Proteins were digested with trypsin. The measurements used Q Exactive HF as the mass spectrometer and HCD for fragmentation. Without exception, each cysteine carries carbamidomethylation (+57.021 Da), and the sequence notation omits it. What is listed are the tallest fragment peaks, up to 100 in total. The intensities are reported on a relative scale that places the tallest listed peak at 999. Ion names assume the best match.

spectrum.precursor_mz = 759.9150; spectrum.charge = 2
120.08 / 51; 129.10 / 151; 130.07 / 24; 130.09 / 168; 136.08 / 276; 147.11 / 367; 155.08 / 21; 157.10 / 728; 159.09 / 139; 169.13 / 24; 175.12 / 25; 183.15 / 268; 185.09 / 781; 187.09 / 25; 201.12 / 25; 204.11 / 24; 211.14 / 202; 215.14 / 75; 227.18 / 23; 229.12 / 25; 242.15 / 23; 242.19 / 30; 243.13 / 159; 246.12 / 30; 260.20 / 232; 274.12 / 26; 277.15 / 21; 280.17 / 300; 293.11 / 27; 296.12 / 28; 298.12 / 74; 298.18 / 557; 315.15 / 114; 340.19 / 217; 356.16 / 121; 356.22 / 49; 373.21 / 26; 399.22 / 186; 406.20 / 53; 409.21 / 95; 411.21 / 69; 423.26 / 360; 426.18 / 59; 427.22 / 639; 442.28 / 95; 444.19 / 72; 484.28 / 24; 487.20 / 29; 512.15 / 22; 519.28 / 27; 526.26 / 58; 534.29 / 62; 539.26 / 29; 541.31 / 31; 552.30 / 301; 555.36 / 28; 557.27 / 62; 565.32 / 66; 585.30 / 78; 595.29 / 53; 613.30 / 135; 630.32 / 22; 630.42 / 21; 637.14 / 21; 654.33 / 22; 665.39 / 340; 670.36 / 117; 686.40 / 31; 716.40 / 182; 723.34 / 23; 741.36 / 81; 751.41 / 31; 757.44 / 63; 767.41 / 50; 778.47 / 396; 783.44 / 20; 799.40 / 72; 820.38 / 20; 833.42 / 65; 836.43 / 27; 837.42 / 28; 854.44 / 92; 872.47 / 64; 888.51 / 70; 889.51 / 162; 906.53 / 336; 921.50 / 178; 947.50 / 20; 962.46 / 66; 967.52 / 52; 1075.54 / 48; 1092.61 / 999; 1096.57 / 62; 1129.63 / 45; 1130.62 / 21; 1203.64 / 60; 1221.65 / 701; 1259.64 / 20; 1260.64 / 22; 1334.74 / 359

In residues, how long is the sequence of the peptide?
12 residues in total.

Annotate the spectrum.
129.10 → y1-H2O
130.09 → y1-NH3
136.08 → Imm-Y
147.11 → y1
157.10 → a2
159.09 → Imm-W
183.15 → int. PL-CO
185.09 → b2
211.14 → int. PL
215.14 → int. LE-CO
227.18 → int. LL
242.15 → int. QL
242.19 → y2-H2O
243.13 → int. LE
260.20 → y2
277.15 → int. YL
280.17 → b3-H2O
293.11 → int. EY
298.18 → b3
315.15 → int. WQ
340.19 → int. PLE
356.22 → int. LLE
399.22 → a4
406.20 → int. LEY
409.21 → b4-H2O
423.26 → y3
426.18 → int. EWQ-H2O
427.22 → b4
444.19 → int. EWQ
484.28 → int. QLLE
519.28 → int. LLEY
526.26 → int. PLEW
534.29 → y4-H2O
541.31 → int. WQLL
552.30 → y4
557.27 → int. LEWQ
585.30 → a5
595.29 → b5-H2O
613.30 → b5
654.33 → int. PLEWQ
665.39 → y5
716.40 → y11^2
723.34 → b6-H2O
741.36 → b6
767.41 → int. PLEWQL
778.47 → y6
836.43 → b7-H2O
837.42 → b7-H2O 13C
854.44 → b7
888.51 → y7-H2O
889.51 → y7-NH3
906.53 → y7
967.52 → b8
1092.61 → y8
1096.57 → b9
1203.64 → y9-H2O
1221.65 → y9
1259.64 → b10
1260.64 → b10 13C
1334.74 → y10

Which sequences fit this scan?
SPLEWQLLEYLK
Certainty: high, 99%
Alternatives: none